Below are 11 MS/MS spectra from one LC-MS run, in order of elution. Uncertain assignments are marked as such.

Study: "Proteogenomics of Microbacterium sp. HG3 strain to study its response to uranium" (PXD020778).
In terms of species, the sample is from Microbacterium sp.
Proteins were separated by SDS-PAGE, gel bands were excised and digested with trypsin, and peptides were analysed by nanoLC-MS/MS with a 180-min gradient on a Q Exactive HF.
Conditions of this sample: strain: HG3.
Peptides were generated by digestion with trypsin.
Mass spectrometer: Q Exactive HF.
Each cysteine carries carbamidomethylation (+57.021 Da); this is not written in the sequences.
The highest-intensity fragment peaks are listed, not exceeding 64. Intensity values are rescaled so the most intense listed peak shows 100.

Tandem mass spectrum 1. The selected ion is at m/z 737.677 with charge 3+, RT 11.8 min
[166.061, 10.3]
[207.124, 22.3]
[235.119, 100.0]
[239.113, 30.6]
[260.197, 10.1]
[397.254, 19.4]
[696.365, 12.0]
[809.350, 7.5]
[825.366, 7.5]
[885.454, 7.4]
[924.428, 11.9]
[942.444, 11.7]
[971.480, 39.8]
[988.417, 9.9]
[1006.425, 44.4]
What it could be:
  HTM[Oxidation]AYLTGDPHSSTPSDHIK	90%
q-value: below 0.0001
Assigned peaks: y2 +IK at 260.197, y3 +H at 397.254, y6 +PSD at 696.365, y9 +SST at 971.480, b2 +HT at 239.113, b9 at 1006.425, b9-H2O at 988.417, int PH-CO at 207.124, int PH at 235.119

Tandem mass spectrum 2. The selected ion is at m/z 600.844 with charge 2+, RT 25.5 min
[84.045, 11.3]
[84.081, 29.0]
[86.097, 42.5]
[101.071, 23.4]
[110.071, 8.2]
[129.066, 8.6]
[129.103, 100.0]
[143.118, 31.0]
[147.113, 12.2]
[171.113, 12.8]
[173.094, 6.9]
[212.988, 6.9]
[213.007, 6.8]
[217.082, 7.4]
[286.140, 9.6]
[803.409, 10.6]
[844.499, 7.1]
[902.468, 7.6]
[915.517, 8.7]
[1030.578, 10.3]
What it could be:
  AVKVDAIEVEK	90%
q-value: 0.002
Assigned peaks: y1 +K at 147.113, y7 at 803.409, y8 +V at 902.468, y9 +K at 1030.578, b2 +AV at 171.113, y1-H2O at 129.103, a2 at 143.118, int VDA at 286.140, Imm-E-H2O at 84.045, Imm-K-NH3 at 84.081, Imm-L/I at 86.097

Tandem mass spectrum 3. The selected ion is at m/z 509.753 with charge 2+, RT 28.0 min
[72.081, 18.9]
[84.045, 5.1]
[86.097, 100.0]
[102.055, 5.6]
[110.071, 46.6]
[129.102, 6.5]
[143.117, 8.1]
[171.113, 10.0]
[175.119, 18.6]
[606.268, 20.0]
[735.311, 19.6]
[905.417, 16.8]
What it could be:
  LGLEAACER	99%
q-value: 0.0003
Assigned peaks: y1 +R at 175.119, y5 at 606.268, y6 +E at 735.311, y8 +GL at 905.417, b2 +LG at 171.113, a2 at 143.117, Imm-E-H2O at 84.045, Imm-L/I at 86.097, Imm-E at 102.055

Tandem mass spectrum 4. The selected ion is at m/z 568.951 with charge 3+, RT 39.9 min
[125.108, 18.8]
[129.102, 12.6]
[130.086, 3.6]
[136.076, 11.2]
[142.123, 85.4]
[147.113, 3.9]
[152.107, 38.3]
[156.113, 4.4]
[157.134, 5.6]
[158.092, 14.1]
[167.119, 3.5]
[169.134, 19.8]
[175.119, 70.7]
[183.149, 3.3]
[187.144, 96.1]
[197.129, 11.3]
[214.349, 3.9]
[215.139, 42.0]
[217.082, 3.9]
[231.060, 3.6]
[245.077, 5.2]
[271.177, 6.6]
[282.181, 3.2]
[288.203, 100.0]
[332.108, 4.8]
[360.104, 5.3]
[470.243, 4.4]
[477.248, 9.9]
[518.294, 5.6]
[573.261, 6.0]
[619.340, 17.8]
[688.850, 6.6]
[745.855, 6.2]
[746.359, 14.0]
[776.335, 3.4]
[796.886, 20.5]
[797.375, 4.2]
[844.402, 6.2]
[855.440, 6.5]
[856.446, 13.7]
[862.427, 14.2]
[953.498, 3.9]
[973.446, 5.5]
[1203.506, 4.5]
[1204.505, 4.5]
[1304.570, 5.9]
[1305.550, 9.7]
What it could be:
  LTDDELRNETTELR	90%
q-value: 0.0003
Assigned peaks: y1 +R at 175.119, y2 +L at 288.203, y4 +TE at 518.294, y5 +T at 619.340, y7 +NE at 862.427, y12(2+) at 745.855, b2 +LT at 215.139, y1-NH3 at 158.092, y2-NH3 at 271.177, b2-H2O at 197.129, a2 at 187.144, int TD at 217.082, int DD at 231.060, int DE at 245.077, int TDD at 332.108, int DDE at 360.104

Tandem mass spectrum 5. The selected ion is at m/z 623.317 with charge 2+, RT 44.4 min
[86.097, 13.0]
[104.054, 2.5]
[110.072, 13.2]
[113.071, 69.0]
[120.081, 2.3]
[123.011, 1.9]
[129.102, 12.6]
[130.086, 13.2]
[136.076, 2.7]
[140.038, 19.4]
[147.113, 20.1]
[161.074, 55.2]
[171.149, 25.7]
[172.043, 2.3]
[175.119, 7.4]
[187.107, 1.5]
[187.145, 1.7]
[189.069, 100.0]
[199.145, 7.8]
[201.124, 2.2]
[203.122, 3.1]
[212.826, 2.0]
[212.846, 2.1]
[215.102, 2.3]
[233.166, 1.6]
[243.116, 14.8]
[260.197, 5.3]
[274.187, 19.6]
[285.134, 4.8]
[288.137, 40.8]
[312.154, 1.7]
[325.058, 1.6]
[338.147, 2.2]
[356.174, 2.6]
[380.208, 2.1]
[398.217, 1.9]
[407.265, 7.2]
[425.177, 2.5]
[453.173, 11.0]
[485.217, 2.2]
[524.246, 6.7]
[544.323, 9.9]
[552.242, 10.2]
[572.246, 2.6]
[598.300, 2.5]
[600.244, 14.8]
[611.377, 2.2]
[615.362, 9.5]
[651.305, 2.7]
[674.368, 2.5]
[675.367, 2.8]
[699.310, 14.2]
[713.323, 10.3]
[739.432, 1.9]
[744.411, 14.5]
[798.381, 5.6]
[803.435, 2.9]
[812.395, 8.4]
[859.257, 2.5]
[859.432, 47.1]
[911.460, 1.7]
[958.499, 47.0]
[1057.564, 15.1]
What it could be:
  GMVVDEAHFIK	99%
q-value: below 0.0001
Assigned peaks: y1 +K at 147.113, y2 +I at 260.197, y3 +F at 407.265, y4 +H at 544.323, y5 +A at 615.362, y6 +E at 744.411, y7 +D at 859.432, y8 +V at 958.499, y9 +V at 1057.564, b2 +GM at 189.069, b3 +V at 288.137, y1-H2O at 129.102, y1-NH3 at 130.086, a2 at 161.074, int VV-CO at 171.149, int VD-CO at 187.107, int VV at 199.145, int VD at 215.102, int HF at 285.134, int EAH at 338.147, int AHF at 356.174, int HFI at 398.217, int DEAH at 453.173, int EAHF at 485.217, Imm-L/I at 86.097, Imm-M at 104.054, Imm-H at 110.072, Imm-F at 120.081

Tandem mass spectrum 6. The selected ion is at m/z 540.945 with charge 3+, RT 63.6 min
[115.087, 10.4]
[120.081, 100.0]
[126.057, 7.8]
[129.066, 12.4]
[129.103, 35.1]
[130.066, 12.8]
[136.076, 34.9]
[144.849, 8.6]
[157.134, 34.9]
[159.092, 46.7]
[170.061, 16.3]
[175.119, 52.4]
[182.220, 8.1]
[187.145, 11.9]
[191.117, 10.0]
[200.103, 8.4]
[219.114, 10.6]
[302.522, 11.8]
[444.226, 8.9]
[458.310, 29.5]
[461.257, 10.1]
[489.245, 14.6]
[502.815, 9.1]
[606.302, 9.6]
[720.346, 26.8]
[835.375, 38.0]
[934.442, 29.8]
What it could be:
  FAAAGAVVVDNSSAWR	90%
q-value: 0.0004
Assigned peaks: y1 +R at 175.119, y5 at 606.302, y6 +N at 720.346, y7 +D at 835.375, y8 +V at 934.442, b2 +FA at 219.114, b6 at 489.245, a2 at 191.117, int AG at 129.066, int AAG at 200.103, Imm-F at 120.081, Imm-W at 159.092

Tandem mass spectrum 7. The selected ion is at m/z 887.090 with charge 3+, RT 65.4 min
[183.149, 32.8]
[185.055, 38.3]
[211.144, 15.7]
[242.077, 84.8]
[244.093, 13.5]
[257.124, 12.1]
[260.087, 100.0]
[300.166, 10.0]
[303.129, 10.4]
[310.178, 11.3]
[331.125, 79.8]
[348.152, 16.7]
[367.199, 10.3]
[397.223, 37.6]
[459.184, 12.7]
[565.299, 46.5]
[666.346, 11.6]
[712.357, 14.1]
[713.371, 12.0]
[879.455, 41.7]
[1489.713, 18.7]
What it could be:
  DSGAQPLWVTDPM[Oxidation]HGNGITTPTGYK	90%
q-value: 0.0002
Assigned peaks: y2 +YK at 310.178, y3 +G at 367.199, y5 +PT at 565.299, y6 +T at 666.346, y14 at 1489.713, b3 +DSG at 260.087, b4 +A at 331.125, b5 +Q at 459.184, b2-H2O at 185.055, b3-H2O at 242.077, a4 at 303.129, int PL-CO at 183.149, int PL at 211.144, int GAQ at 257.124, int PLW at 397.223

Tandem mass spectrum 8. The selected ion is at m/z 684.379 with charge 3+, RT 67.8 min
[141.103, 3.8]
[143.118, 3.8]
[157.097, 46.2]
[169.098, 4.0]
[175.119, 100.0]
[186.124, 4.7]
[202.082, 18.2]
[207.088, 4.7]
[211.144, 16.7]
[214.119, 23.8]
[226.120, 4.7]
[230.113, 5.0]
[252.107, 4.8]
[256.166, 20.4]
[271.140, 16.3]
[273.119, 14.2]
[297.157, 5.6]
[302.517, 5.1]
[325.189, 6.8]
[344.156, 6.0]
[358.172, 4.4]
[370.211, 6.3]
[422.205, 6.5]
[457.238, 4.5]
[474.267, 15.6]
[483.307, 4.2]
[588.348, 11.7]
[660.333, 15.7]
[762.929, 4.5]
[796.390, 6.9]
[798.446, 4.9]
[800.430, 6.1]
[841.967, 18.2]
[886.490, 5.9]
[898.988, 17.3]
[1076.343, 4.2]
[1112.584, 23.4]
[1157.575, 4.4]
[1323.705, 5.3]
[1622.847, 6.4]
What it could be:
  VGVNSAAIARPELIGEIADR	90%
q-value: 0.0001
Assigned peaks: y1 +R at 175.119, y4 +IAD at 474.267, y6 +GE at 660.333, y8 +LI at 886.490, y10 +PE at 1112.584, b2 +VG at 157.097, b3 +V at 256.166, b4 +N at 370.211, b5 +S at 457.238, y2-NH3 at 273.119, y3-NH3 at 344.156, int VN-CO at 186.124, int NS at 202.082, int VN at 214.119, int SAA at 230.113, int GVN at 271.140, int GVNS at 358.172

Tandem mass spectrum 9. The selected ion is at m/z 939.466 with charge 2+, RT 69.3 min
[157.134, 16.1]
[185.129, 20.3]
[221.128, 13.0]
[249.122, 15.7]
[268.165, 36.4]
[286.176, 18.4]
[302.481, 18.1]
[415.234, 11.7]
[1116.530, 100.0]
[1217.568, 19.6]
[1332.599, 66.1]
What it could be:
  AITFIDTPGHEAFTAMR	90%
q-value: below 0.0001
Assigned peaks: y10 at 1116.530, y11 +T at 1217.568, y12 +D at 1332.599, b2 +AI at 185.129, b3 +T at 286.176, b3-H2O at 268.165, b4-H2O at 415.234, a2 at 157.134, int TF-CO at 221.128, int TF at 249.122

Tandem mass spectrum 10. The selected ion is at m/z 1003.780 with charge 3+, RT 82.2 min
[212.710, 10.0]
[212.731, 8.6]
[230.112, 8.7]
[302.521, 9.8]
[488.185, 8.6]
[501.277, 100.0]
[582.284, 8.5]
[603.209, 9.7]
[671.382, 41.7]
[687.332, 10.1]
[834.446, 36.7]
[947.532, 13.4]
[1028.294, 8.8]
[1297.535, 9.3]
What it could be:
  GVGDSTAVTCYDAPQM[Oxidation]DDYLYGIPSAAR	60%
  other	40%
Assigned peaks: y5 at 501.277, y7 +GI at 671.382, y8 +Y at 834.446, y9 +L at 947.532, b8 at 687.332, b13 at 1297.535, int SAA at 230.112, int PQM[Oxidation]DD at 603.209

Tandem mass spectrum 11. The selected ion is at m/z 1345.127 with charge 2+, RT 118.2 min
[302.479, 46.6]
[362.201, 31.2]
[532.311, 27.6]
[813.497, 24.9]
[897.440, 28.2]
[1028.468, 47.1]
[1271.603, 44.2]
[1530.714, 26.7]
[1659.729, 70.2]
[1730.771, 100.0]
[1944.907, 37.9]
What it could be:
  EGTTIDGATLAECVTAAMTDTAGFSAK	90%
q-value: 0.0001
Assigned peaks: y9 at 897.440, y10 +M at 1028.468, y13 +TAA at 1271.603, y15 +CV at 1530.714, y16 +E at 1659.729, y17 +A at 1730.771, y19 +TL at 1944.907